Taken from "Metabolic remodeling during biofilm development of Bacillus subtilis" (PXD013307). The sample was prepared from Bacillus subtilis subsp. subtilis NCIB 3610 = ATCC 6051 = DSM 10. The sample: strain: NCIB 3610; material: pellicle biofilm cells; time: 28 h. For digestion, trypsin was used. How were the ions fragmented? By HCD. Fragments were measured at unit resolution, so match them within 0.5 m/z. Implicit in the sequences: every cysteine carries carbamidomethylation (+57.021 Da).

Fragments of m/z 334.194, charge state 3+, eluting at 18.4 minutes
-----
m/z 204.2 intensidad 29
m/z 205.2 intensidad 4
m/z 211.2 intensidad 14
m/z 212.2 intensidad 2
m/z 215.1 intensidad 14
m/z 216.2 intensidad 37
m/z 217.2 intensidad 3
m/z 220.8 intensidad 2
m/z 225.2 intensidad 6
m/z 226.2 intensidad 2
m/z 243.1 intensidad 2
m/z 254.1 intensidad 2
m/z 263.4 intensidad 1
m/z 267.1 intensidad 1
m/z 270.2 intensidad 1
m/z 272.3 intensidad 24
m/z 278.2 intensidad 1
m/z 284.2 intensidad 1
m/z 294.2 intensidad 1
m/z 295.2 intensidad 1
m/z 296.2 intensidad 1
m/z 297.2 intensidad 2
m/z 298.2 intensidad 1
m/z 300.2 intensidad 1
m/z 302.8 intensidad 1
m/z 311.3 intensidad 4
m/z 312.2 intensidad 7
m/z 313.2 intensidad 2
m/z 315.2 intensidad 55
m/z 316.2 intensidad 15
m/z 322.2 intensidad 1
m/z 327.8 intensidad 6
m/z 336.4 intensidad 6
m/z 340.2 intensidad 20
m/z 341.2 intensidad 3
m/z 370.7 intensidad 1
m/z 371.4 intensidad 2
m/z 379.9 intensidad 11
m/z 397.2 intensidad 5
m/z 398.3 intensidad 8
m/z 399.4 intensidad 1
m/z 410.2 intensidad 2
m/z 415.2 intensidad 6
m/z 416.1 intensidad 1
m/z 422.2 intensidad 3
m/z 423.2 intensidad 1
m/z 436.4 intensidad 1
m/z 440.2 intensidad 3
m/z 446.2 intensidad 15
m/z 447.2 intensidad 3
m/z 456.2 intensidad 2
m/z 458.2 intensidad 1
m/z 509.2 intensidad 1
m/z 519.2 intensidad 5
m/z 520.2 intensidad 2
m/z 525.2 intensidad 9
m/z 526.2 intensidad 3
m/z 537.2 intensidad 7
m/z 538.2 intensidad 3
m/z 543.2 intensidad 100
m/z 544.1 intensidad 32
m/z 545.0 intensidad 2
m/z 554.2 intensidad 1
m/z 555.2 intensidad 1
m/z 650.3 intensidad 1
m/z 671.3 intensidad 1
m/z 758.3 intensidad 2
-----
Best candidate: EISKPIEGK [99%]
Monoisotopic mass: 999.5601 Da
Share of listed intensity explained: 60%
Backbone bonds with an ion: 5 of 8
Neutral mass: 999.560 Da
Peak labels: 204.2 y2+, 243.1 b2+, 272.3 y5++, 312.2 b3-H2O+, 315.2 y3-H2O+, 336.4 y6++, 379.9 y7++, 440.2 b4-H2O+, 446.2 y4+, 447.2 y4+ 13C, 525.2 y5-H2O+, 537.2 b5-H2O+, 538.2 b5-H2O+ 13C, 543.2 y5+, 544.1 y5+ 13C, 758.3 y7+